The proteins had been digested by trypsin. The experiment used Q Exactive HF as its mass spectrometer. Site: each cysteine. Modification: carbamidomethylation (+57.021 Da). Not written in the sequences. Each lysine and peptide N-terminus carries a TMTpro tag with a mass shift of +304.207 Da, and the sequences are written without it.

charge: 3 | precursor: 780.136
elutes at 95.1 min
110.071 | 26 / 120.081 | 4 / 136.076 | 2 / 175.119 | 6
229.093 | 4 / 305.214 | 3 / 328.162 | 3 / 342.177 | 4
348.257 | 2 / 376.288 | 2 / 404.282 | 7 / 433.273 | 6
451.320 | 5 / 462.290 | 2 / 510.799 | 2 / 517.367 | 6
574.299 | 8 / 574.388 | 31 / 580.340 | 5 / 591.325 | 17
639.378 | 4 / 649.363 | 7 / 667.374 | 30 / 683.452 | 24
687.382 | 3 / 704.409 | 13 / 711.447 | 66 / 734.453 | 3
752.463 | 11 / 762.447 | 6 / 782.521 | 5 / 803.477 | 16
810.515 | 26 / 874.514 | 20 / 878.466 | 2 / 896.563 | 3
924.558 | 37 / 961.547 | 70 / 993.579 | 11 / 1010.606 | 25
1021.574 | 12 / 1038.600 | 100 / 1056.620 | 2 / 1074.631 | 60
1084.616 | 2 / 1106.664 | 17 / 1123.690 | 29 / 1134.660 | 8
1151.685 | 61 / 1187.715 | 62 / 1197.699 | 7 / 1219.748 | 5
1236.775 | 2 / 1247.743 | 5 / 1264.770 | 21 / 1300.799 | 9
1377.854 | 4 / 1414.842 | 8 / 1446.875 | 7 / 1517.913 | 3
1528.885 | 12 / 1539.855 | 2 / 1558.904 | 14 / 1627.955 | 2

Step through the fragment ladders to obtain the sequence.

Precursor m/z 780.136 at 3+ works out to 2337.386 Da neutral mass.

The y ladder begins at 19.018 (water plus a proton) and is read from the C-terminus:
y1 175.119: +156.101 = R
y ion 591.325: +416.206 = a gap (residues unknown)
y ion 704.409: +113.084 = L/I
y ion 803.477: +99.068 = V
y ion 874.514: +71.037 = A
y ion 961.547: +87.033 = S
y ion 1074.631: +113.084 = L/I
y ion 1187.715: +113.084 = L/I
y ion 1300.799: +113.084 = L/I
y ion 1414.842: +114.043 = N
y ion 1528.885: +114.043 = N
y ion 1627.955: +99.070 = V
End of the y ladder to MH+: 710.44 = a gap (residues unknown)

b-ion series, N-terminus onward, starting at 1.007 (a proton):
b1 404.282: +403.275 = V with the terminal +304.21
b2 517.367: +113.085 = L/I
b3 574.388: +57.021 = G
b4 711.447: +137.059 = H
b5 810.515: +99.068 = V
b6 924.558: +114.043 = N
b7 1038.600: +114.042 = N
b8 1151.685: +113.085 = L/I
b9 1264.770: +113.085 = L/I
b10 1377.854: +113.084 = L/I

These singly charged ions give only part of the sequence: VLGHVNNLLLSAVL<416.206>R. Leu and Ile weigh the same, so both are written L.

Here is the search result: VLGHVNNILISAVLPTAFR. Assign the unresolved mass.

The gap of 416.206 is PTAF, calculated 416.206.
Calculated mass 2337.386 Da; observed 2337.386 Da.

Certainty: very high, 99%
Labelled peaks:
  110.071 imm(H)
  120.081 imm(F)
  175.119 y1
  229.093 int. NN
  305.214 intact tag
  328.162 int. VNN
  342.177 int. NNI
  376.288 a1
  404.282 b1
  510.799 b7-H2O 2+
  517.367 b2
  574.299 y5-NH3
  574.388 b3
  591.325 y5
  683.452 a4
  687.382 y6-NH3
  704.409 y6
  711.447 b4
  782.521 a5
  803.477 y7
  810.515 b5
  874.514 y8
  896.563 a6
  924.558 b6
  961.547 y9
  1010.606 a7
  1021.574 b7-NH3
  1038.600 b7
  1056.620 y10-H2O
  1074.631 y10
  1123.690 a8
  1134.660 b8-NH3
  1151.685 b8
  1187.715 y11
  1236.775 a9
  1247.743 b9-NH3
  1264.770 b9
  1300.799 y12
  1377.854 b10
  1414.842 y13
  1446.875 b11-H2O
  1517.913 b12-H2O
  1528.885 y14
  1627.955 y15